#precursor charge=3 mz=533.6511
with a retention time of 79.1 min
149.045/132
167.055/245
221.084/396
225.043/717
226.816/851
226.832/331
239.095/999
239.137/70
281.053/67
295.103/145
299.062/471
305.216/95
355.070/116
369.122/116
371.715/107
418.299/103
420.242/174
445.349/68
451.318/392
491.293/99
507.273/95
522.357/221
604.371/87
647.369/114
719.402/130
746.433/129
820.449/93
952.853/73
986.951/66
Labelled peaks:
* 451.318 = y1
* 522.357 = y2
* 719.402 = b3
* 491.293 = b1
* 305.216 = whole tag
* 820.449 = b4
* 604.371 = b2
Assignment: [TMTpro]-WLDTLGSAK[TMTpro]
Reliability: 99%
Other possibilities: none
Modified residues: a TMTpro tag on the N-terminus and a TMTpro tag on K9; Formula: C61[13C]14H121N13[15N]4O20; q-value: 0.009; Observed mass: 1597.931 Da

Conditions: Proteolysis: trypsin. Source instrument: Orbitrap Fusion Lumos.